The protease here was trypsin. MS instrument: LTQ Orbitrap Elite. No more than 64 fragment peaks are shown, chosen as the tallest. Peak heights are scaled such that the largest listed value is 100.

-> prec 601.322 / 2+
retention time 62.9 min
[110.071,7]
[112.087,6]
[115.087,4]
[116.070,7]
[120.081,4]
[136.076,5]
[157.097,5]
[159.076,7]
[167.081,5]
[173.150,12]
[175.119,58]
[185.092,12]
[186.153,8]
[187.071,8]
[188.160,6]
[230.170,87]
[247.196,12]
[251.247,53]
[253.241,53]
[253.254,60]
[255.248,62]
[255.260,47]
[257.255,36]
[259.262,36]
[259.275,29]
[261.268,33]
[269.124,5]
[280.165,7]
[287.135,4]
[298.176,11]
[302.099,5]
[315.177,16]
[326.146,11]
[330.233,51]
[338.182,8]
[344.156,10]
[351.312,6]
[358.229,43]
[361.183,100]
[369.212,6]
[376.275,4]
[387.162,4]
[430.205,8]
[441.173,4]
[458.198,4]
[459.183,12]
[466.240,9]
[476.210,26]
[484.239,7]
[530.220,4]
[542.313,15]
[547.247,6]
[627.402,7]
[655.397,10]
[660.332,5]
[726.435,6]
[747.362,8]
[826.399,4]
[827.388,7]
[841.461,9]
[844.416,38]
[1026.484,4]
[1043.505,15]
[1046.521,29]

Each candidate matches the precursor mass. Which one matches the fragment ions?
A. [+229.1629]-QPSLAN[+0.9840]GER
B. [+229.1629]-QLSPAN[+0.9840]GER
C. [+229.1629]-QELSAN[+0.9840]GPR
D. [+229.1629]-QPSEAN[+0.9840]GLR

Candidate A: [+229.1629]-QPSLAN[+0.9840]GER. b and y ion matches: 12 for A, 9 for B, 3 for C and 6 for D.

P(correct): 0.99
Identified fragments: {"y3": 361.183, "intact tag": 230.170, "y1": 175.119, "a1": 330.233, "b1": 358.229, "y8": 844.416, "y4": 476.210, "b3": 542.313, "y4-NH3": 459.183, "int. PSL": 298.176, "y3-NH3": 344.156, "b4": 655.397, "b6": 841.461, "y7": 747.362, "a4": 627.402, "y8-NH3": 827.388, "int. PSLAN[+0.9840]": 484.239, "int. PSL-H2O": 280.165, "y5": 547.247, "b5": 726.435, "int. PSLA": 369.212, "imm(R-NH3)": 112.087, "int. N[+0.9840]GE": 302.099, "y6": 660.332, "y5-NH3": 530.220, "y2-NH3": 287.135, "y8-H2O": 826.399, "y4-H2O": 458.198}